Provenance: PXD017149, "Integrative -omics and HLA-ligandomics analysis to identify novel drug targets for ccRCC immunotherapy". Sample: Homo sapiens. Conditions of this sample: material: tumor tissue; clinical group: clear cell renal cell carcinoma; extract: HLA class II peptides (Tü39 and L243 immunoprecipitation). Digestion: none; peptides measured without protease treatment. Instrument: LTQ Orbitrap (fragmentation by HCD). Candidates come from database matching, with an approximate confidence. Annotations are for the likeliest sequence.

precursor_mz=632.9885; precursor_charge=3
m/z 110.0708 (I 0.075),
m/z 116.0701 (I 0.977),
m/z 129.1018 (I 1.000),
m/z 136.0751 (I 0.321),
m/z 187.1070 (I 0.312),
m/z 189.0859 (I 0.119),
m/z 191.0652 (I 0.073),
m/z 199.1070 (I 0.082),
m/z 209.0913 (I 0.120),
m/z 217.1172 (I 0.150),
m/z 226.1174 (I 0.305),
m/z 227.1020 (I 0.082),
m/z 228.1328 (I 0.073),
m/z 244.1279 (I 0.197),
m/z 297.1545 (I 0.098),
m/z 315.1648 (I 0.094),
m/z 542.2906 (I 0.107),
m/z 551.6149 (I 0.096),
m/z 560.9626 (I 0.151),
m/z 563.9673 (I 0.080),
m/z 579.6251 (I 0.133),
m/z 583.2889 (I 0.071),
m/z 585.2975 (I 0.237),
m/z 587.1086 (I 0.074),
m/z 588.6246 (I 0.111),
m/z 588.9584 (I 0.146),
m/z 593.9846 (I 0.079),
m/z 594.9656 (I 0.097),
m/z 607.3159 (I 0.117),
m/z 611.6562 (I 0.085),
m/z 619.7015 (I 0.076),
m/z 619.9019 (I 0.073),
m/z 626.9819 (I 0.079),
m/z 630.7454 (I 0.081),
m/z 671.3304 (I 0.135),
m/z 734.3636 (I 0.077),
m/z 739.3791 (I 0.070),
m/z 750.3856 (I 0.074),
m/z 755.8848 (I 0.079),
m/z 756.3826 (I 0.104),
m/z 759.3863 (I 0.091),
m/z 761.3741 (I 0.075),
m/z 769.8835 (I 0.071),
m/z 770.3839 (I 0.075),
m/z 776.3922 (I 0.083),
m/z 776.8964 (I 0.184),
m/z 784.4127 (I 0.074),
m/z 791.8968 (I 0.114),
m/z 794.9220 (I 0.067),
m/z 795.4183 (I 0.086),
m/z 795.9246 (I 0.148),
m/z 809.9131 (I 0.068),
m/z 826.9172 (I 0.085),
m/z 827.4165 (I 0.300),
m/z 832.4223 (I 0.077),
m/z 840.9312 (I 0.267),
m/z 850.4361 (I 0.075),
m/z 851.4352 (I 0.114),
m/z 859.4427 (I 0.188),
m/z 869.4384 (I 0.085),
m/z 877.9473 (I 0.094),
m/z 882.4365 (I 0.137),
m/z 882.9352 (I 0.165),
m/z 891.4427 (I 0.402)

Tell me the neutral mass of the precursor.
1895.944 Da, i.e. (m/z − 1.00728) × 3.

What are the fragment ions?
y1 = 116.0701; y2 = 217.1172; y13(2+) = 791.8968; y14(2+) = 827.4165; b2 = 244.1279; b3 = 315.1648; b5 = 542.2906; b6 = 671.3304; b7 = 784.4127; b13(2+) = 759.3863; b15(2+) = 891.4427; y2-H2O = 199.1070; y14-CH4SO(2+) = 795.4183; b2-H2O = 226.1174; b2-NH3 = 227.1020; b3-H2O = 297.1545; b13-H2O(2+) = 750.3856; b15-H2O(2+) = 882.4365; b15-NH3(2+) = 882.9352; parent-CH4SO(3+) = 611.6562; parent-H2O(3+) = 626.9819; NL internal = 228.1328; immonium Y = 136.0751; y14-CH4SO(2+) isotope = 795.9246

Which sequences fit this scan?
DKANLEIM(+15.99)TKRSNYTP (confident)

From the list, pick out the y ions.
y1, y2, y13 and y14.